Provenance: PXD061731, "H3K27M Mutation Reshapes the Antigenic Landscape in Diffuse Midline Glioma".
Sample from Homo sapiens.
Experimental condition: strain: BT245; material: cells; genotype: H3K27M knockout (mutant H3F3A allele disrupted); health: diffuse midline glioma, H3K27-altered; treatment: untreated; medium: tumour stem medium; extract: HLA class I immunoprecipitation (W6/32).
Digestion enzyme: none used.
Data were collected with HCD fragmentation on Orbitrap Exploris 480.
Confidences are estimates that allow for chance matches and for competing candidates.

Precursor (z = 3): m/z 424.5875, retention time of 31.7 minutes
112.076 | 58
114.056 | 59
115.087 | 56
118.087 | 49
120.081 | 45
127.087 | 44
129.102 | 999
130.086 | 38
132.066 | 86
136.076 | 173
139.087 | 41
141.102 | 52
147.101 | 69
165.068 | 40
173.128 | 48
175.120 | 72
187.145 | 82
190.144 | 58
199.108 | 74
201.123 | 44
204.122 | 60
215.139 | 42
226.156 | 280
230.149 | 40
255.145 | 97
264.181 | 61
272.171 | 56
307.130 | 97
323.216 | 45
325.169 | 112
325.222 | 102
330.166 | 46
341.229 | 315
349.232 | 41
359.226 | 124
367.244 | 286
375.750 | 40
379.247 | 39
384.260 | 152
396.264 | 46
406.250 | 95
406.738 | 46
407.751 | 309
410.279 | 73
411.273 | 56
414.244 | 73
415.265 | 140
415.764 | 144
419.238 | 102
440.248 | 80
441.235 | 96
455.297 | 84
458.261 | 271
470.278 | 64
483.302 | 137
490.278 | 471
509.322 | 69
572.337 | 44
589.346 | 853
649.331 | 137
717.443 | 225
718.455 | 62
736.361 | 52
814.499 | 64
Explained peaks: 175.120 (y1), 272.171 (y2), 419.238 (y3), 490.278 (y4), 589.346 (y5), 717.443 (y6), 359.226 (y6++), 814.499 (y7), 407.751 (y7++), 572.337 (y10++), 230.149 (b2), 458.261 (b4), 255.145 (y2-NH3), 325.222 (b3-H2O), 440.248 (b4-H2O), 441.235 (b4-NH3), 330.166 (int. TID), 396.264 (int. PKVA), 120.081 (imm(F))
Peptide: KTIDPKVAFPR (prob. 0.99)
Modifications: none
Elemental formula: C59H98N16O15
Precursor error: +0.7 ppm
Stretches of unproven order: I3-D4